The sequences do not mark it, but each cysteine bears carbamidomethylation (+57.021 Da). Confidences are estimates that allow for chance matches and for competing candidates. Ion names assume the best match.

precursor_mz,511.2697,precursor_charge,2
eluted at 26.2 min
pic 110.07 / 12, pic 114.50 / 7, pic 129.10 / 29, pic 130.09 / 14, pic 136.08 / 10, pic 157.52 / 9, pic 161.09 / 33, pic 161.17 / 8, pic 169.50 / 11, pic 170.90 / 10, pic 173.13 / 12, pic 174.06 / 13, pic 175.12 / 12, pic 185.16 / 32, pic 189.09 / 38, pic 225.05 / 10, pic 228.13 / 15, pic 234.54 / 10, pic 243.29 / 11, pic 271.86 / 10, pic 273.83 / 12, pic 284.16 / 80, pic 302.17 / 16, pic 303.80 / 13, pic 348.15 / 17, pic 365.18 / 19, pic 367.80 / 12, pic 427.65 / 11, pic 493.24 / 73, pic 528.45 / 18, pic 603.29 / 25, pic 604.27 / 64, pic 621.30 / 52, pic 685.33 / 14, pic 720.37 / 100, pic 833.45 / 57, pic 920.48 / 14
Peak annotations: 365.18 is y2 | 493.24 is y4 | 621.30 is y5 | 720.37 is y6 | 833.45 is y7 | 920.48 is y8 | 189.09 is b2 | 302.17 is b3 | 129.10 is y1-H2O | 130.09 is y1-NH3 | 348.15 is y2-NH3 | 604.27 is y5-NH3 | 284.16 is b3-H2O | 161.09 is a2 | 228.13 is internal VQ
Candidate sequences:
  TSIVQGAW(diox)K	90%
Modified residues: dioxidation on W8
Elemental formula: C45H72N12O15
Calculated monoisotopic mass: 1020.5240 Da
Mass error: +0.8 ppm
Bond coverage: 6 of 8
Organism: Flavobacterium johnsoniae

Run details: Sample origin: Flavobacterium johnsoniae UW101. Sample conditions: strain: UW101; extract: SDS-PAGE gel bands, trypsin digest. The digesting enzyme was trypsin. MS/MS acquired on Orbitrap Fusion Lumos.